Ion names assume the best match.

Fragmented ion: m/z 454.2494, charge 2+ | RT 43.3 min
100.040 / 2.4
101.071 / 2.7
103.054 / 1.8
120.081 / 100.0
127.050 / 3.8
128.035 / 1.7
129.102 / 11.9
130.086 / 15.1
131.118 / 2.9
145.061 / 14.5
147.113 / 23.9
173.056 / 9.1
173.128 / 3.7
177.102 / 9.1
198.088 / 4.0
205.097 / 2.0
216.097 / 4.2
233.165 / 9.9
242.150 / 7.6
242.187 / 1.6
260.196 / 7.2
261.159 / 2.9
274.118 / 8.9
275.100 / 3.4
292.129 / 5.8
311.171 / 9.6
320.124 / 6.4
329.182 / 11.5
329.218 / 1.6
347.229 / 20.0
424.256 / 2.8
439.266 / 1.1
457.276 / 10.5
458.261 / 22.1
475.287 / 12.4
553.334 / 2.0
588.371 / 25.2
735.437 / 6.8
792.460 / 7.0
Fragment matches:
mz,ion
147.11,y1
260.20,y2
347.23,y3
475.29,y4
588.37,y5
735.44,y6
792.46,y7
173.06,b2
320.12,b3
129.10,y1-H2O
130.09,y1-NH3
242.19,y2-H2O
329.22,y3-H2O
457.28,y4-H2O
458.26,y4-NH3
145.06,a2
292.13,a3
177.10,int GF-CO
198.09,int QS-H2O
205.10,int GF
216.10,int QS
233.17,int FI-CO
242.15,int IQ
261.16,int FI
311.17,int IQS-H2O
329.18,int IQS
101.07,immonium Q
120.08,immonium F
Possible identities:
1) N(+0.98)GFIQSLK (confidence 99%)
PTMs: deamidation on N1
Precursor neutral mass: 906.484 Da

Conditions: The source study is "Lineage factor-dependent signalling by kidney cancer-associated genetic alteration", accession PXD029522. Taxon: Homo sapiens. The peptides result from digestion with trypsin. For these measurements the instrument was Q Exactive and fragmentation was done by HCD.